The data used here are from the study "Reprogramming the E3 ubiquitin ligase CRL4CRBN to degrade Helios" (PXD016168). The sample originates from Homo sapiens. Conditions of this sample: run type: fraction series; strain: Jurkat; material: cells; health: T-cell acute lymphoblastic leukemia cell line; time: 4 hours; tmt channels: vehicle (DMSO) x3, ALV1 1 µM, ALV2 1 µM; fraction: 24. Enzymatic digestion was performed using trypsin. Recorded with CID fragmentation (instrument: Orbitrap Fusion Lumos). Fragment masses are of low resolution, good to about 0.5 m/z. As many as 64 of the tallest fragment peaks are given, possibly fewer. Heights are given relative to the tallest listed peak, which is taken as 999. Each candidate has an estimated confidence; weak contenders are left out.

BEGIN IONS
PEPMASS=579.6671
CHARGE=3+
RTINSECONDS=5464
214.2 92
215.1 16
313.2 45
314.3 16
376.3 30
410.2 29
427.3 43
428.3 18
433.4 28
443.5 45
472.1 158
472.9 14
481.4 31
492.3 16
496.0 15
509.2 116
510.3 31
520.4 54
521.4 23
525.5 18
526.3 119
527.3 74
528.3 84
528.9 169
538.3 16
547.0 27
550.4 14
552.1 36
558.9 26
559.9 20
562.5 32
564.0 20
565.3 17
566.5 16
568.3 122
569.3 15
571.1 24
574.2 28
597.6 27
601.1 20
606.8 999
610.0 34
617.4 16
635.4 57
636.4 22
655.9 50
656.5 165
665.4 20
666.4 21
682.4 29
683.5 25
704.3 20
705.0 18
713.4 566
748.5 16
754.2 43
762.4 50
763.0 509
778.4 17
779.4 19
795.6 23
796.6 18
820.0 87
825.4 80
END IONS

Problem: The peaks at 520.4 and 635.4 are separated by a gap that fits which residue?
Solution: The spacing comes out at 115.0. That corresponds to aspartate (D), residue mass 115.0.

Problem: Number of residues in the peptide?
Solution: Number of residues: 15.

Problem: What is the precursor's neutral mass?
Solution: 1735.979 Da [(m/z − 1.00728) × 3].

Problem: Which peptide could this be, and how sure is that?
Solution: VNVNVGVLGHIDSGK[TMT6plex] (almost certain)

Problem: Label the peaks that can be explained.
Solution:
606.8 y10^2
472.1 y7^2
526.3 b5
509.2 b5-17
214.2 b2
528.3 y8^2
635.4 y4
520.4 y3
313.2 b3
427.3 b4
510.3 b5-17 M+1
376.3 y1
682.4 b7
410.2 b4-17
433.4 y2
521.4 y3 M+1
795.6 b8
636.4 y4 M+1
428.3 b4 M+1

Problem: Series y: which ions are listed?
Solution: y1, y2, y3, y4, y7, y8 and y10.